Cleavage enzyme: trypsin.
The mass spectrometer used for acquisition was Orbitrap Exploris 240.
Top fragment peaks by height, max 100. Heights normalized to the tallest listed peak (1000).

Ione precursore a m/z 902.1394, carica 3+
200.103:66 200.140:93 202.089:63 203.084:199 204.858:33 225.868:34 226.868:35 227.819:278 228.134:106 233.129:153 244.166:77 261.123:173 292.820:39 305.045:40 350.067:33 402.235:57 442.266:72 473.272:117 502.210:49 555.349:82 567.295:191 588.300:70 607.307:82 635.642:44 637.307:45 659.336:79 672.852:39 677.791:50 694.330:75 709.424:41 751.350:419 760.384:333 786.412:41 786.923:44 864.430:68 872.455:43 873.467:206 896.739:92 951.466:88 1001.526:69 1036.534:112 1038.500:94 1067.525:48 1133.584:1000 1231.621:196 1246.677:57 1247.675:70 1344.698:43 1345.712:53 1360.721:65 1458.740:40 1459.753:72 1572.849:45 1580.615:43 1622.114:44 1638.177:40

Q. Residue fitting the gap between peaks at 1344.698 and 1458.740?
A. The match is asparagine (N): gap 114.042, residue mass 114.043.

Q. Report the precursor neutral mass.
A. 2703.396 Da [(m/z − 1.00728) × 3].

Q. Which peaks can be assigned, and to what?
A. 244.166 y2; 402.235 y4; 473.272 y5; 588.300 y6; 659.336 y7; 760.384 y8; 873.467 y9; 1036.534 y10; 1133.584 y11; 567.295 y11++; 1246.677 y12; 1360.721 y13; 200.140 b2; 442.266 b4; 555.349 b5; 1001.526 b10; 1231.621 b12; 1344.698 b13; 672.852 b13++; 1458.740 b14; 786.412 b15++; 228.134 y5-H2O++; 607.307 b12-H2O++; 233.129 int(PY-CO); 261.123 int(PY); 1247.675 y12 isotope; 1345.712 b13 isotope

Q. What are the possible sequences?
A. AKIELSSSNATEINLPYITADATGPK (prob. 0.99)